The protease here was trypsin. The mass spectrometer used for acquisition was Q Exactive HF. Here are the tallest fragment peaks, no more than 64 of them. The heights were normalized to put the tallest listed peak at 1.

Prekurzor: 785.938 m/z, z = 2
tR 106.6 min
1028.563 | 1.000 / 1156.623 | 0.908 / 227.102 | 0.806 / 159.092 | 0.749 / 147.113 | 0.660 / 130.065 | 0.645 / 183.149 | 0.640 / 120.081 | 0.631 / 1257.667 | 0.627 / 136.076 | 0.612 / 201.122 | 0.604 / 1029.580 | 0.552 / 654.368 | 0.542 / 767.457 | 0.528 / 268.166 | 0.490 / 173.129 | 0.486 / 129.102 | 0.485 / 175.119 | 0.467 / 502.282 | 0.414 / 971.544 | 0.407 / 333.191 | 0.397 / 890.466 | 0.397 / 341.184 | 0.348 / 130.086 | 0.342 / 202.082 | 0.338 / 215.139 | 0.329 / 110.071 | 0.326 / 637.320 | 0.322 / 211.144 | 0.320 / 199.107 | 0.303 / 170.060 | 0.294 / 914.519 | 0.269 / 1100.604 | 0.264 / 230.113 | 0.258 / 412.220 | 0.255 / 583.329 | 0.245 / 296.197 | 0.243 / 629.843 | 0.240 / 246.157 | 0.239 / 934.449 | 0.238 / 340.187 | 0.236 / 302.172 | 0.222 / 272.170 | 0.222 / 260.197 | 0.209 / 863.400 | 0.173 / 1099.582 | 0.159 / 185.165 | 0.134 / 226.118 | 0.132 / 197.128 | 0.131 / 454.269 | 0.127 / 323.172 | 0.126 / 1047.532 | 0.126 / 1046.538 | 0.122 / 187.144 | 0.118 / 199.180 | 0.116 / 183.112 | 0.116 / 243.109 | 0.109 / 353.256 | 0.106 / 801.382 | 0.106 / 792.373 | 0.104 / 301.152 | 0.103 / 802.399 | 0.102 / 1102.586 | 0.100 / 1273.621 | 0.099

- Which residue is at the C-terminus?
  Arginine, i.e. R.

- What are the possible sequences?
  1. ISITGAGGFIASHIAR, secure

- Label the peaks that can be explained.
  * 1028.56 = y10
* 1156.62 = y12
* 120.08 = imm(F)
* 1257.67 = y13
* 201.12 = b2
* 654.37 = y6
* 767.46 = y7
* 173.13 = a2
* 175.12 = y1
* 971.54 = y9
* 110.07 = imm(H)
* 914.52 = y8
* 230.11 = internal TGA
* 583.33 = y5
* 296.20 = b3-H2O
* 246.16 = y2
* 302.17 = internal SIT
* 454.27 = b5-H2O
* 183.11 = b2-H2O
* 243.11 = internal GAGG

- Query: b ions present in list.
  b2.